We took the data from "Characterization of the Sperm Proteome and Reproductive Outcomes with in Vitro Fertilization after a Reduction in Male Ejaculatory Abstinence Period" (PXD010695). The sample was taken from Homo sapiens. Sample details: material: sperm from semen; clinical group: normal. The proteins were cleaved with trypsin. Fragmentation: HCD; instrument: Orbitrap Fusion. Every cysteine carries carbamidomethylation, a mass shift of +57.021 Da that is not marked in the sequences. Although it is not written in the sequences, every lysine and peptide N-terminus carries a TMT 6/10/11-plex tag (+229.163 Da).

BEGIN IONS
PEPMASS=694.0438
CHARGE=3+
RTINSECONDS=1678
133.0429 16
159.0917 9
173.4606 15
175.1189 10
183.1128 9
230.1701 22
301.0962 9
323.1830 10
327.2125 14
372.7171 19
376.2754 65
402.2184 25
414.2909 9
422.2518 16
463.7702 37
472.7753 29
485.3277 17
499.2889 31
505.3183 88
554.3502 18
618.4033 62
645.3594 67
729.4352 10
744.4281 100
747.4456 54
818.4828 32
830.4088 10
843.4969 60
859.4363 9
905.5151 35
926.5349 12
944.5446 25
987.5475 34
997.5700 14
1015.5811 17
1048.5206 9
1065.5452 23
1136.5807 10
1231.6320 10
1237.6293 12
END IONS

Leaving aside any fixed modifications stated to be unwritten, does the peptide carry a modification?
No modifications to list.

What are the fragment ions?
376.2754  y1
505.3183  y2
618.4033  y3
747.4456  y4
818.4828  y5
905.5151  y6
1065.5452  y7
1136.5807  y8
1237.6293  y9
414.2909  b2
485.3277  b3
645.3594  b4
744.4281  b5
843.4969  b6
944.5446  b7
1015.5811  b8
729.4352  y4-H2O
1048.5206  y7-NH3
926.5349  b7-H2O
997.5700  b8-H2O
133.0429  imm(C(cam))
230.1701  tag ion

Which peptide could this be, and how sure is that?
AIACVVTACSAELEK
Assignment confidence: 99%
Close rivals: none close

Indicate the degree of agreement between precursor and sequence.
The mass error is -0.7 ppm, as the calculated m/z is 694.0443.

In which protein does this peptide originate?
Proteasome adapter and scaffold protein ECM29 (ECPAS, Q5VYK3), residues 1591 to 1605.

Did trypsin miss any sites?
Missed cleavages: none.